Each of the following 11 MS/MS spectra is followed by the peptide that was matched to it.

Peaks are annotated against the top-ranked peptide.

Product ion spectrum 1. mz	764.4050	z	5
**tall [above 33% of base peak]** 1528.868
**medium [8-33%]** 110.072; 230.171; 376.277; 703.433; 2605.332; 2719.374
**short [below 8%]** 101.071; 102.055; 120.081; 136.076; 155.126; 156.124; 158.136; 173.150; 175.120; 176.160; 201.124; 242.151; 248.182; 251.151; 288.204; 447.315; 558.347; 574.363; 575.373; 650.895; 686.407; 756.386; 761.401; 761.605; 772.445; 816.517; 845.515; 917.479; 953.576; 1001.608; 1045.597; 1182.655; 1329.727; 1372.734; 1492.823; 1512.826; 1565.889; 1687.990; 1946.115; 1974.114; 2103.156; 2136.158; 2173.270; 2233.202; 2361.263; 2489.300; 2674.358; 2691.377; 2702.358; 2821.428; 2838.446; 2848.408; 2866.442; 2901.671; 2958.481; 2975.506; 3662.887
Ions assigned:
ion	m/z
y1 +K(+229.16)	376.277
y2 +A	447.315
y3 +Q	575.373
y4 +Q	703.433
y5 +L	816.517
y6 +H	953.576
b3 +(+229.16)-EK(+229.16)E	845.515
b5 +AE	1045.597
b6 +H	1182.655
b7 +F	1329.727
b10 +K(+229.16)TW	1974.114
b11 +E	2103.156
b14 +EQE	2489.300
y3-NH3	558.347
y4-NH3	686.407
b17-NH3	2848.408
a10	1946.115
imm. Q	101.071
imm. E	102.055
imm. H	110.072
imm. F	120.081
whole tag	230.171
Proposed sequence: (+229.16)-EK(+229.16)EAEHFK(+229.16)TWEEQEDNFHLQQAK(+229.16), high, 99%
Precursor mass error: +0.1 ppm | Cleavages seen: 13 of 22 | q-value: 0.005 | Residues the ladder does not order: E1-E3, A4-E5, K8-W10, E12-E14, D15-F17

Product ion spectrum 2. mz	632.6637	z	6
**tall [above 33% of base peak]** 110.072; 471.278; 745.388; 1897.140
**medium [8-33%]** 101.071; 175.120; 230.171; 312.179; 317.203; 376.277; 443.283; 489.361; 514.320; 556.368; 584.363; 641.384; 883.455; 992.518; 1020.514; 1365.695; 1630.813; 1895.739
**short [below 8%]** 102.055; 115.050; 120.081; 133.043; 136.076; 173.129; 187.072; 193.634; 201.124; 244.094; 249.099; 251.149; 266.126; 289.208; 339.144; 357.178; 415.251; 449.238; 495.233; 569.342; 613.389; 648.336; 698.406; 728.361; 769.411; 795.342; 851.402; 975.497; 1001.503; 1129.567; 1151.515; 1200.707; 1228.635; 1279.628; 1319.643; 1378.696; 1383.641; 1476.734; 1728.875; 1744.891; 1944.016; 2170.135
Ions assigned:
ion	m/z
y1 +R	175.120
y2 +H	312.179
y3 +H	449.238
y5 +AQ	648.336
y6 +P	745.388
y8 +QQ	1001.503
y9 +Q	1129.567
y10 +V	1228.635
y11 +H	1365.695
y13 +HQ	1630.813
y16 +SIL	1944.016
b1 +(+229.16)-S	317.203
b3 +PG	471.278
b4 +L	584.363
b5 +G	641.384
b6 +G	698.406
b13	1279.628
b14 +V	1378.696
y6-NH3	728.361
y12-NH3	1476.734
y33-H2O++	1728.875
a1	289.208
a3	443.283
a4	556.368
a5	613.389
internal GG	115.050
internal LS-CO	173.129
internal GE	187.072
internal LS	201.124
internal QD	244.094
internal LH	251.149
internal HQ	266.126
internal GGSH	339.144
internal IQD	357.178
imm. Q	101.071
imm. E	102.055
imm. H	110.072
whole tag	230.171
Proposed sequence: (+229.16)-SPGLGGGEGGSHGVIQDLSILHQHVQQQPAQHHR, high, 99%
Precursor mass error: +0.6 ppm | Cleavages seen: 18 of 33 | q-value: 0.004 | Residues the ladder does not order: P2-G3, G7-G13, I15-L18, S19-L21, H22-Q23, A30-Q31

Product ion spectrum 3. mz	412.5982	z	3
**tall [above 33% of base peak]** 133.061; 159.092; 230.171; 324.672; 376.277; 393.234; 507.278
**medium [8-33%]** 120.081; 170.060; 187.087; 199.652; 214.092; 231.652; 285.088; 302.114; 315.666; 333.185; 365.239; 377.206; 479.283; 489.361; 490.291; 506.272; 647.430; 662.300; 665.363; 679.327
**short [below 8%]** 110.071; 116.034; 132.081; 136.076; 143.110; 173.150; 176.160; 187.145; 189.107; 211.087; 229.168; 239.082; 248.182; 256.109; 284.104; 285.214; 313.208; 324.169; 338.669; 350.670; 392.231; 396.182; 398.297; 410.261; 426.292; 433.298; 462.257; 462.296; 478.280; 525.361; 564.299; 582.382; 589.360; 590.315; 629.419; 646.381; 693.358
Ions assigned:
ion	m/z
y1 +K(+229.16)	376.277
y2 +L	489.361
y4 +GT	647.430
b1 +(+229.16)-M(+15.99)	377.206
b2 +I	490.291
b3 +V	589.360
b4 +G	646.381
y4-H2O	629.419
y5-NH3++	365.239
b2-CH4SO	426.292
b3-CH4SO	525.361
b4-CH4SO	582.382
a2	462.296
whole tag	230.171
Proposed sequence: (+229.16)-M(+15.99)IVGTLK(+229.16), high, 99%
Precursor mass error: +0.2 ppm | Cleavages seen: 6 of 6 | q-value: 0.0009 | Residues the ladder does not order: none

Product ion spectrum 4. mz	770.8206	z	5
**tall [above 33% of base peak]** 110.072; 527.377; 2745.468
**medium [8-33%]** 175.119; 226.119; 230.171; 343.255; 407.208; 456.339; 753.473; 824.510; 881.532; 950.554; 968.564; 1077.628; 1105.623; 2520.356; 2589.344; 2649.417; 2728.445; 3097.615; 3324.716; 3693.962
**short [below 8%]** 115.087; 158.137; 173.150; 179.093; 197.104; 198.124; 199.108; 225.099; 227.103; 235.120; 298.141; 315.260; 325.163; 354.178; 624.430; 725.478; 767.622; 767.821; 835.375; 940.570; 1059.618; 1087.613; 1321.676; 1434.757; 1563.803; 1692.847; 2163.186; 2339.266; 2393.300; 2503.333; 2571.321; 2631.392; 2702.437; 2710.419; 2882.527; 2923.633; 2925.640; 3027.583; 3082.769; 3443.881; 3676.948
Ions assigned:
ion	m/z
y1 +R	175.119
y3 +TM	407.208
y7	835.375
y9 +K(+229.16)E	1321.676
y10 +I	1434.757
y11 +E	1563.803
y12 +E	1692.847
y14 +K(+229.16)L	2163.186
y17 +QTQ	2520.356
y19 +PQ	2745.468
y20 +H	2882.527
y23 +AGS	3097.615
b1 +(+229.16)-L	343.255
b2 +L	456.339
b3 +A	527.377
b4 +P	624.430
b5 +E	753.473
b6 +A	824.510
b7 +G	881.532
b8 +S	968.564
b9 +H	1105.623
b25	3443.881
y17-NH3	2503.333
y18-NH3	2631.392
y19-NH3	2728.445
b8-H2O	950.554
b9-H2O	1087.613
a1	315.260
a5	725.478
a8	940.570
a9	1077.628
internal SH-CO	197.104
internal PQ-CO	198.124
internal PE-CO	199.108
internal SH	225.099
internal PQ	226.119
internal PE	227.103
internal HP	235.120
internal APE	298.141
internal PQQ	354.178
imm. H	110.072
whole tag	230.171
Proposed sequence: (+229.16)-LLAPEAGSHPQQTQK(+229.16)LEEIK(+229.16)ENAQDTMR, high, 99%
Precursor mass error: +0.1 ppm | Cleavages seen: 18 of 27 | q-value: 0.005 | Residues the ladder does not order: P10-Q11, Q12-Q14, K15-L16, K20-E21, N22-D25, T26-M27

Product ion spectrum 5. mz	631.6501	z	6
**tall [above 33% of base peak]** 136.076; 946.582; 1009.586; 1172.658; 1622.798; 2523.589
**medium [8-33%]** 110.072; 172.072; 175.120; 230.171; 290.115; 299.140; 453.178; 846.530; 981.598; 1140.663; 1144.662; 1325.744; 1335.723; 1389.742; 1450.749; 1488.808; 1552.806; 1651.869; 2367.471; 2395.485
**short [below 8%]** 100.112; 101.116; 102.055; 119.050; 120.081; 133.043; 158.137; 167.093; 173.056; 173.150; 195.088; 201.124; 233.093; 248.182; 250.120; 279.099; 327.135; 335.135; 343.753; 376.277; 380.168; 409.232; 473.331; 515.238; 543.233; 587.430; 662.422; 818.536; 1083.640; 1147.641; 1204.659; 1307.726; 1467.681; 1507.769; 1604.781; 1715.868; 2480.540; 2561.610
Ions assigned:
ion	m/z
y1 +R	175.120
y3 +PH	409.232
y7	1147.641
y8 +G	1204.659
y10 +GQ	1389.742
y11 +Y	1552.806
y12 +Y	1715.868
b1 +(+229.16)-K(+229.16)	587.430
b2++ +V	343.753
b3 +C(+57.02)	846.530
b4 +Y	1009.586
b5 +Y	1172.658
b6 +Y	1335.723
b7 +D	1450.749
b8 +G	1507.769
b9 +D	1622.798
y6-CH4SO	946.582
y7-CH4SO	1083.640
y8-CH4SO	1140.663
y10-CH4SO	1325.744
y11-CH4SO	1488.808
y12-CH4SO	1651.869
b9-H2O	1604.781
a3	818.536
a4	981.598
a5	1144.662
a6	1307.726
internal GH-CO	167.093
internal GN	172.072
internal DG	173.056
internal GH	195.088
internal YD	279.099
internal YY-CO	299.140
internal YY	327.135
internal GNY	335.135
internal GQGH	380.168
imm. H	110.072
imm. C(cam)	133.043
imm. Y	136.076
whole tag	230.171
Proposed sequence: (+229.16)-K(+229.16)VC(+57.02)YYYDGDIGNYYYGQGHPM(+15.99)K(+229.16)PHR, high, 99%
Precursor mass error: +0.9 ppm | Cleavages seen: 16 of 24 | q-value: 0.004 | Residues the ladder does not order: I10-Y13, G16-Q17, H19-K22, P23-H24

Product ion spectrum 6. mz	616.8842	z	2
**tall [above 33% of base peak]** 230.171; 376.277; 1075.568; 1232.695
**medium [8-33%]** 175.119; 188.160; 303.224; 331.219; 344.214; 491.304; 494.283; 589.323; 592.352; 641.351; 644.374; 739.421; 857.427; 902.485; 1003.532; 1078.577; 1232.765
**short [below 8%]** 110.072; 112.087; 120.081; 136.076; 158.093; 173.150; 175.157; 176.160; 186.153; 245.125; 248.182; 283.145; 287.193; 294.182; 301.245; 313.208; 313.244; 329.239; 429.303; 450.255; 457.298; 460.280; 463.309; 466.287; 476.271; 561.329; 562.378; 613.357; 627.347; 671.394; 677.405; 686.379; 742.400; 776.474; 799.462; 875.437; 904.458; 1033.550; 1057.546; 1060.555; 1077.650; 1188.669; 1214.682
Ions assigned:
ion	m/z
y1 +K(+229.16)	376.277
y2 +S	463.309
y3 +V	562.378
y4 +D	677.405
y5 +V	776.474
b1 +(+229.16)-N	344.214
b2 +I	457.298
b4 +VD	671.394
a2	429.303
p	1232.765
whole tag	230.171
Proposed sequence: (+229.16)-NIVDVSK(+229.16), fairly high, 90%
Precursor mass error: -0.3 ppm | Cleavages seen: 6 of 6 | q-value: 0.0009 | Residues the ladder does not order: none

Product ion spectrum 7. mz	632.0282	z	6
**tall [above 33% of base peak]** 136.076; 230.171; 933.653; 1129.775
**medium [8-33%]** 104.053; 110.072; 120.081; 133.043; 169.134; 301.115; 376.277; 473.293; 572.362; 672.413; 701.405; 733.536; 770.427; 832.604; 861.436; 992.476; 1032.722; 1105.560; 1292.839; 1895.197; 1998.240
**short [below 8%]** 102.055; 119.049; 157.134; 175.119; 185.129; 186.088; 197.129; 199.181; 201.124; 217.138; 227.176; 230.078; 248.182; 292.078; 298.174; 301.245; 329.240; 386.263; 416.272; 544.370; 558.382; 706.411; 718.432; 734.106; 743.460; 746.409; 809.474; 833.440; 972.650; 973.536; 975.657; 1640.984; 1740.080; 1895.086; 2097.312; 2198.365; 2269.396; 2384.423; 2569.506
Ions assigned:
ion	m/z
y1 +K(+229.16)	376.277
y2 +K(+229.16)	733.536
y3 +V	832.604
y4 +T	933.653
y5 +V	1032.722
y6 +P	1129.775
y7 +Y	1292.839
y11	1640.984
y12 +K(+229.16)	1998.240
y13 +V	2097.312
y14 +T	2198.365
y15 +A	2269.396
y16 +D	2384.423
y18 +AN	2569.506
b1 +(+229.16)-V	329.240
b2 +S	416.272
b3 +G	473.293
b4 +V	572.362
b5 +E	701.405
b6 +C(+57.02)	861.436
b7 +M	992.476
b8 +I	1105.560
a1	301.245
a4	544.370
a6	833.440
internal IA-CO	157.134
internal PV-CO	169.134
internal IA	185.129
internal AN	186.088
internal PV	197.129
internal II-CO	199.181
internal TV	201.124
internal II	227.176
internal ND	230.078
internal C(+57.02)M	292.078
internal PVT	298.174
internal AND	301.115
internal TVK(+229.16)	558.382
imm. E	102.055
imm. M	104.053
imm. C(cam)	133.043
imm. Y	136.076
whole tag	230.171
Proposed sequence: (+229.16)-VSGVEC(+57.02)MIIANDATVK(+229.16)GGAYYPVTVK(+229.16)K(+229.16), high, 99%
Precursor mass error: +0.5 ppm | Cleavages seen: 22 of 26 | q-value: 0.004 | Residues the ladder does not order: A10-N11, G17-Y20

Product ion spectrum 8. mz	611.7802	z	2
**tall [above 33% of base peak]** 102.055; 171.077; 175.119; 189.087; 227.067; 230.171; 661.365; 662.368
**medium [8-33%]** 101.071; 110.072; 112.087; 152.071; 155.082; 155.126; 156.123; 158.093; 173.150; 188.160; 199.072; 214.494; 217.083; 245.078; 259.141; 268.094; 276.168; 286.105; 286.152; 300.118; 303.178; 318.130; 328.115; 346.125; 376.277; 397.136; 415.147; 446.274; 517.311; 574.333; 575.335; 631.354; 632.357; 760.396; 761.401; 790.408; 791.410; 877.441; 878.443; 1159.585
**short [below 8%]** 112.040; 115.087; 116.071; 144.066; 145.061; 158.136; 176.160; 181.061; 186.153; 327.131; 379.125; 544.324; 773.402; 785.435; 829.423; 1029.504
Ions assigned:
ion	m/z
y1 +R	175.119
y2 +T	276.168
y4 +GL	446.274
y5 +A	517.311
y6 +G	574.333
y7 +S	661.365
y8 +E	790.408
y9 +S	877.441
b2 +(+42.01)-SD	245.078
b3 +T	346.125
y1-NH3	158.093
y2-NH3	259.141
b2-H2O	227.067
b3-H2O	328.115
b4-H2O	415.147
a1	102.055
a2	217.083
a3	318.130
imm. R-NH3	112.087
Proposed sequence: (+42.01)-SDTSESGAGLTR, high, 99%
Precursor mass error: -1.2 ppm | Cleavages seen: 9 of 11 | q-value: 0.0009 | Residues the ladder does not order: S1-D2, G9-L10

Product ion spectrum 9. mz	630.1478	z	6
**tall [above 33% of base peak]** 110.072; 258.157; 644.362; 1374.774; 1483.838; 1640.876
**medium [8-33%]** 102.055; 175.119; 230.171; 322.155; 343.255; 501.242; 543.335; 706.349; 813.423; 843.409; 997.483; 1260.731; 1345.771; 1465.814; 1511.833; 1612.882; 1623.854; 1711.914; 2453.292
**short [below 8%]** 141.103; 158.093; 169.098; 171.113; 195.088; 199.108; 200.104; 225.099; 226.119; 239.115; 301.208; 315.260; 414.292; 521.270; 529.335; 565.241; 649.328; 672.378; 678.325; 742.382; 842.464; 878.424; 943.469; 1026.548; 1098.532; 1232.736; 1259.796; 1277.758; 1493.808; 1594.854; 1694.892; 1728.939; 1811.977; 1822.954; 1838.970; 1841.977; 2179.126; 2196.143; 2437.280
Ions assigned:
ion	m/z
y1 +R	175.119
y5	521.270
y7 +GA	649.328
y8 +G	706.349
y9 +H	843.409
y11 +PG	997.483
y12 +T	1098.532
b1 +(+229.16)-I	343.255
b2 +W	529.335
b3 +D	644.362
b5 +PT	842.464
b7 +PS	1026.548
y1-NH3	158.093
a1	315.260
internal AGA	200.104
internal PAG	226.119
imm. H	110.072
whole tag	230.171
Proposed sequence: (+229.16)-IWDPTPSHTPAGAATPGRGDTPGHATPGHGGATSSAR, fairly high, 90%
Precursor mass error: +0.5 ppm | Cleavages seen: 12 of 36 | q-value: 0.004 | Residues the ladder does not order: P4-T5, P6-S7, H8-A25, P27-G28, G31-A32, T33-A36

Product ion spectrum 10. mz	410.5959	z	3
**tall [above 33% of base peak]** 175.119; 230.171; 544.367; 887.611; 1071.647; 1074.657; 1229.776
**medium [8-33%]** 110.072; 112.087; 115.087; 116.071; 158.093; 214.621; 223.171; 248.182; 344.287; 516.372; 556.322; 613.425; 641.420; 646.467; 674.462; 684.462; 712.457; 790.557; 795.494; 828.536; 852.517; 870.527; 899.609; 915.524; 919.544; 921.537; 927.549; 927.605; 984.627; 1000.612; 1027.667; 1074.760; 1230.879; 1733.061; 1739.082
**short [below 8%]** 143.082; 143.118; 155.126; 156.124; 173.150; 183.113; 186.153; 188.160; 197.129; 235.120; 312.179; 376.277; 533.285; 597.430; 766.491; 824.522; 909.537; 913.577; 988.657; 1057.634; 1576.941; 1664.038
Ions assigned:
ion	m/z
y1 +R	175.119
y6	556.322
y7 +K(+229.16)	913.577
b2 +(+229.16)-SK(+229.16)	674.462
b4 +PG	828.536
b5 +V	927.605
b6 +G	984.627
y1-NH3	158.093
a2	646.467
a5	899.609
p	1229.776
imm. R-NH3	112.087
whole tag	230.171
Proposed sequence: (+229.16)-SK(+229.16)PGVGAR, high, 99%
Precursor mass error: +0.1 ppm | Cleavages seen: 6 of 7 | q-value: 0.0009 | Residues the ladder does not order: P3-G4

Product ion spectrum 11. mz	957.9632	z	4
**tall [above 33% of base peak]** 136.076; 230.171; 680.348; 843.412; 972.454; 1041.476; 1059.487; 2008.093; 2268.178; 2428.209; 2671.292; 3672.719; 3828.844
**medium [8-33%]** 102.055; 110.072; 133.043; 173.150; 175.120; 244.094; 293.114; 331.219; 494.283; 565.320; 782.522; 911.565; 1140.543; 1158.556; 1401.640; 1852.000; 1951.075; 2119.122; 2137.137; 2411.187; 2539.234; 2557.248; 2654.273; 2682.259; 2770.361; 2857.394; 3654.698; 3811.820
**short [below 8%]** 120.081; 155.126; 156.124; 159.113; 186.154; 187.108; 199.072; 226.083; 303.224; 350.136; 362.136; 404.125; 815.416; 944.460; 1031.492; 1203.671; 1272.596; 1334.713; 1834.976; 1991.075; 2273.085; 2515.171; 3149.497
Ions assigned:
ion	m/z
y1 +R	175.120
y4 +HLK(+229.16)	782.522
y5 +E	911.565
y7 +YE	1203.671
y8 +M	1334.713
y10 +C(+57.02)K(+229.16)	1852.000
y11 +V	1951.075
y12 +G	2008.093
y13 +E	2137.137
y14 +M	2268.178
y15 +C(+57.02)	2428.209
y16 +E	2557.248
y17 +N	2671.292
y18 +V	2770.361
y19 +S	2857.394
y21 +YE	3149.497
b1 +(+229.16)-T	331.219
b2 +Y	494.283
b3 +A	565.320
b4 +D	680.348
b5 +Y	843.412
b6 +E	972.454
b7 +S	1059.487
b8 +V	1158.556
b9 +N	1272.596
b10 +E	1401.640
y10-NH3	1834.976
y12-NH3	1991.075
y13-H2O	2119.122
y15-NH3	2411.187
y16-H2O	2539.234
y17-NH3	2654.273
b7-H2O	1041.476
b8-H2O	1140.543
a1	303.224
a5	815.416
a6	944.460
a7	1031.492
p	3828.844
internal SV-CO	159.113
internal SV	187.108
internal NE-H2O	226.083
internal NE	244.094
internal YE	293.114
internal YAD	350.136
internal NEC(+57.02)	404.125
imm. E	102.055
imm. H	110.072
imm. C(cam)	133.043
imm. Y	136.076
whole tag	230.171
Proposed sequence: (+229.16)-TYADYESVNEC(+57.02)MEGVC(+57.02)K(+229.16)MYEEHLK(+229.16)R, high, 99%
Precursor mass error: +0.0 ppm | Cleavages seen: 20 of 24 | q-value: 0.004 | Residues the ladder does not order: C16-K17, Y19-E20, H22-K24

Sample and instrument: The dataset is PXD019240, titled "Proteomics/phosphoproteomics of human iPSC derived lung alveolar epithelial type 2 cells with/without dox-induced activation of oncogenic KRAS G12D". The biological material was derived from Homo sapiens. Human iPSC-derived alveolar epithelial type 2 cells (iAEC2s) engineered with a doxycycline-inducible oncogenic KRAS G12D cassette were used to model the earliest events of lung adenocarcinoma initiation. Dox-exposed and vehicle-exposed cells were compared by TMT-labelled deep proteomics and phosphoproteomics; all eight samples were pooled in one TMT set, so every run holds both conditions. Protein cleavage by trypsin. What were the spectra measured on? Q Exactive HF-X. The software merged each recognised isotope cluster into one peak at charge 1.